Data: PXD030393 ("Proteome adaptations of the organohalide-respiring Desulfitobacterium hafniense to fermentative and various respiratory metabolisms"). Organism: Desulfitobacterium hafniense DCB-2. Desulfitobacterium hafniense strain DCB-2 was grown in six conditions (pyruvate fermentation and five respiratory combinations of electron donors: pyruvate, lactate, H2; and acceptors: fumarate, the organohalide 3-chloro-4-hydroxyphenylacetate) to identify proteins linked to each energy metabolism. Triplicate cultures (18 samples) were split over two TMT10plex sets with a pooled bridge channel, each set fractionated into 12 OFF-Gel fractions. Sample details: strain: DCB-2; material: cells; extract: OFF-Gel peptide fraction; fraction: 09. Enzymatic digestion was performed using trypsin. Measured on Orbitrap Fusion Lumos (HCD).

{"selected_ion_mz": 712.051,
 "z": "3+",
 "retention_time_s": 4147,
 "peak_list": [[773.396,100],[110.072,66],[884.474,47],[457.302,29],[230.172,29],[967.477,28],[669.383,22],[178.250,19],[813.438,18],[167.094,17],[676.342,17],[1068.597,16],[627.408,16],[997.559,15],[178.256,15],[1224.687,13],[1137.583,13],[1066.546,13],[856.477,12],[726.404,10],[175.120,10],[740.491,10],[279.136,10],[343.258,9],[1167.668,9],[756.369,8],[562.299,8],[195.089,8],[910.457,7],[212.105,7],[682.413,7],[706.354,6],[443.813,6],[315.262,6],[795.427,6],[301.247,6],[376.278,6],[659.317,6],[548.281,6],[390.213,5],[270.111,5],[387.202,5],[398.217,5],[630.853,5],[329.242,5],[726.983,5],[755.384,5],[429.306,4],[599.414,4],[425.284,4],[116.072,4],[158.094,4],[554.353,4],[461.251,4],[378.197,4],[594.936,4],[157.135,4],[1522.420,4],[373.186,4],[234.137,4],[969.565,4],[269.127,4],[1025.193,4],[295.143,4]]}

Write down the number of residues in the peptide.
The peptide is 20 residues long.

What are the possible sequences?
  [+229.1629]-LNPN[+0.9840]GSAIAVGHPNTASGAR | 0.99

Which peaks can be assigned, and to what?
175.120 [y1], 390.213 [y4], 461.251 [y5], 562.299 [y6], 676.342 [y7], 773.396 [y8], 387.202 [y8++], 910.457 [y9], 967.477 [y10], 1066.546 [y11], 1137.583 [y12], 343.258 [b1], 457.302 [b2], 554.353 [b3], 669.383 [b4], 726.404 [b5], 813.438 [b6], 884.474 [b7], 997.559 [b8], 1068.597 [b9], 1167.668 [b10], 1224.687 [b11], 158.094 [y1-NH3], 373.186 [y4-NH3], 659.317 [y7-NH3], 755.384 [y8-H2O], 756.369 [y8-NH3], 378.197 [y8-H2O++], 795.427 [b6-H2O], 315.262 [a1], 429.306 [a2], 856.477 [a7], 969.565 [a8], 167.094 [internal GH-CO], 195.089 [internal GH], 212.105 [internal NP], 270.111 [internal PN[+0.9840]G], 110.072 [Imm-H], 230.172 [cleaved tag]

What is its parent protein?
acetyl-CoA C-acetyltransferase (Dhaf_0602, B8FV22), residues 380 to 399.